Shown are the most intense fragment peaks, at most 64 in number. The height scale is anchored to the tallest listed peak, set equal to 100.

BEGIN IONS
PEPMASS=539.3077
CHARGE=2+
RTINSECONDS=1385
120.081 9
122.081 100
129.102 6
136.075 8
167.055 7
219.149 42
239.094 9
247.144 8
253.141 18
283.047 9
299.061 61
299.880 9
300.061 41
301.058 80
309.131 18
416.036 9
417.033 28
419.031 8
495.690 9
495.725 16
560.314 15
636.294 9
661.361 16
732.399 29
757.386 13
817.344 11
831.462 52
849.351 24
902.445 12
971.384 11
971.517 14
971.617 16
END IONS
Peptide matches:
  FVVATGGSALR - fairly high, 90%
PTMs: none | Monoisotopic mass: 1076.5978 Da | Error: +2.8 ppm | Cleavages seen: 4 of 10 | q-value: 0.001 | Protein match: FeFe-hydrogenase 6 (SS50377_10025, K7R8M7) | Position in protein: 413-423 | Neutral mass: 1076.601 Da | Residues whose order the peaks leave open: F1-V2, G6-R11
Peaks accounted for: [(831.462, "y9"), (219.149, "a2"), (732.399, "y8"), (661.361, "y7"), (560.314, "y6"), (120.081, "immonium F"), (247.144, "b2")]

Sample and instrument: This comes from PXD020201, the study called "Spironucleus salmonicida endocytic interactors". Origin (species): Spironucleus salmonicida. Native anti-HA co-immunoprecipitation from wild-type and HA-CHC transgenic S. salmonicida trophozoites without cross-linking; SDS-PAGE, Instant blue staining, in-gel trypsin digestion; label-free LC-MS/MS on Orbitrap Fusion Lumos; Scaffold spectral-count filtering. For digestion, trypsin was used. Instrument used: Orbitrap Fusion Lumos.